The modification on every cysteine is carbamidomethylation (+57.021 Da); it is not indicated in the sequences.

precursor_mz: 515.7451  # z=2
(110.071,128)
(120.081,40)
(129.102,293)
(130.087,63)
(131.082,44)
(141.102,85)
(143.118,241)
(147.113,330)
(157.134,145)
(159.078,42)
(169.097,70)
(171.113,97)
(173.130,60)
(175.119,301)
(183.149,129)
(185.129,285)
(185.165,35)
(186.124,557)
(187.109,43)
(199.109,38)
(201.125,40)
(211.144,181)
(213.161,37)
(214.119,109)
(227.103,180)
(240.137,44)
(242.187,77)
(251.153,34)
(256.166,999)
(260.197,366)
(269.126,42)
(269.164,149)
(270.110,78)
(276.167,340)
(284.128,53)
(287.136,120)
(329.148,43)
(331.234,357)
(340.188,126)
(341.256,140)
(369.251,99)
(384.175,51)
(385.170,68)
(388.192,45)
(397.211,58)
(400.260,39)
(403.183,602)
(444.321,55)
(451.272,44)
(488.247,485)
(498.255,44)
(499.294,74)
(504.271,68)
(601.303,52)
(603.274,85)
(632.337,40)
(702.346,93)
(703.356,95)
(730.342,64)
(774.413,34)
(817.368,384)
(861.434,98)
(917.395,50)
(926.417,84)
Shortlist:
1. NVDVDPDTR, probability 99%
PTMs: none; Chemical formula: C41H67N13O18; Theoretical neutral mass: 1029.4727 Da; Precursor mass error: +2.9 ppm; Intensity explained: 26%; Backbone bonds with an ion: 6 of 8; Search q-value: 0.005; Protein: Ethanolamine kinase (chkb, Q1LXT9); Neutral mass: 1029.476 Da
Peak labels:
175.119,y1
186.124,a2
214.119,b2
276.167,y2
329.148,b3
488.247,y4
603.274,y5
702.346,y6
817.368,y7

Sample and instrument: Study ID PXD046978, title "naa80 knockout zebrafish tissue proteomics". The biological material was derived from Danio rerio. Sample conditions: material: gut; genotype: wild type. Peptides were produced with trypsin as the protease. Instrument and fragmentation method: Orbitrap Exploris 480, HCD.